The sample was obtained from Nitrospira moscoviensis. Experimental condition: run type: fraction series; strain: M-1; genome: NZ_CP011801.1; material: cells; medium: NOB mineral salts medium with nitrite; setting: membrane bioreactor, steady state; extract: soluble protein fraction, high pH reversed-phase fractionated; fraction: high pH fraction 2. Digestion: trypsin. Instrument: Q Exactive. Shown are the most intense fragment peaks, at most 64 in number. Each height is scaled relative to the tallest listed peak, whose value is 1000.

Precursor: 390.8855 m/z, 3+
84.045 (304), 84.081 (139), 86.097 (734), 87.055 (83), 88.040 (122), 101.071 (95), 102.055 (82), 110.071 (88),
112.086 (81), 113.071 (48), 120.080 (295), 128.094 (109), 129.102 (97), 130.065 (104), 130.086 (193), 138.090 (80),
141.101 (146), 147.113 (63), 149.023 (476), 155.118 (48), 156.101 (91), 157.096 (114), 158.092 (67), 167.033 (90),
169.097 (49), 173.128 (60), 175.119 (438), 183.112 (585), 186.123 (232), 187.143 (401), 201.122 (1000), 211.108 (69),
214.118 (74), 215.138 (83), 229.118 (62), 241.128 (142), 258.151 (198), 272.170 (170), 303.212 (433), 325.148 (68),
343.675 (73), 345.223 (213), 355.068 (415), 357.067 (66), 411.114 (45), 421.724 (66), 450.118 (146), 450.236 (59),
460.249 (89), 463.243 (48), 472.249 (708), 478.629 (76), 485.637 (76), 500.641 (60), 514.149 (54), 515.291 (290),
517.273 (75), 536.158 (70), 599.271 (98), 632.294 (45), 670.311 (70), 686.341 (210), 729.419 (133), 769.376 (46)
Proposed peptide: EVNVTLPDKR
Est. probability: 99%
Mods: none
Formula: C50H87N15O17
Calculated monoisotopic mass: 1169.6404 Da
Share of listed intensity explained: 39%
Cleavages seen: 5 of 9
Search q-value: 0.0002
From protein: Putative periplasmic serine endoprotease DegP-like (NITMOv2_0222, A0A0K2G6R1)
Protein positions: 139-148
Organism: Nitrospira moscoviensis
Neutral mass: 1169.635 Da
Identified fragments: imm. E-H2O 84.045; imm. K-NH3 84.081; imm. L/I 86.097; imm. N 87.055; imm. D 88.040; a1 102.055; imm. R-NH3 112.086; y1-NH3 158.092; y1 175.119; a2 201.122; b2-H2O 211.108; b2 229.118; y4++ 258.151; y2 303.212; b3-H2O 325.148; y4 515.291; y6 729.419